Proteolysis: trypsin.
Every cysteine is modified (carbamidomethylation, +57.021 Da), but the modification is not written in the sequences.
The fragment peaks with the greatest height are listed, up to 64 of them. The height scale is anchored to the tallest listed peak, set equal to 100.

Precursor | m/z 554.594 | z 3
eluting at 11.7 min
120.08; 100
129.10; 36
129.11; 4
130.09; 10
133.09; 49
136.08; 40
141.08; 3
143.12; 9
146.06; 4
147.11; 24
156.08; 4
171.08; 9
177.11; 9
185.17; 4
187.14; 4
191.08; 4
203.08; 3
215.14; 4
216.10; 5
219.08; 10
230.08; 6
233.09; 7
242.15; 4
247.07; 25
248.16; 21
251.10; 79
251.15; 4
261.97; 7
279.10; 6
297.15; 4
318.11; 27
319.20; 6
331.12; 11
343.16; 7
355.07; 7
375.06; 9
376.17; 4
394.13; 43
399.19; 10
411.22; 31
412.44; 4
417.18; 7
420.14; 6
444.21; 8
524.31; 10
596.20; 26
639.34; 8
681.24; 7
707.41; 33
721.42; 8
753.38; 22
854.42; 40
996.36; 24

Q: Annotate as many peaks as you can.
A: 147.11 [y_1 +K]; 248.16 [y_2 +T]; 411.22 [y_3 +Y]; 524.31 [y_4 +I]; 639.34 [y_5 +D]; 753.38 [y_6 +N]; 854.42 [y_7 +T]; 279.10 [b_2 +DY]; 394.13 [b_3 +D]; 596.20 [b_5 +MA]; 129.10 [y_1-H2O]; 130.09 [y_1-NH3]; 251.10 [a_2]; 187.14 [internal IT-CO]; 203.08 [internal MA]; 215.14 [internal IT]; 216.10 [internal TN]; 219.08 [internal DM-CO]; 230.08 [internal ND]; 247.07 [internal DM]; 318.11 [internal DMA]; 331.12 [internal TND]; 343.16 [internal NDI]; 417.18 [internal DMAV]; 444.21 [internal ITND]; 136.08 [imm. Y]

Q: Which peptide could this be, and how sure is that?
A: DYDMAVITNDIYTK, probability 99%

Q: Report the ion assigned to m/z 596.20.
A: The m/z 596.20 peak is b_5, meaning the first 5 residues (DYDMA), charge 1+.

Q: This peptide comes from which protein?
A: Urease accessory protein UreG (ureG, Q09066, Helicobacter pylori), residues 28 to 41.

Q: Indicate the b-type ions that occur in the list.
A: b2, b3 and b5.

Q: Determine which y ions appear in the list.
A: y1, y2, y3, y4, y5, y6 and y7.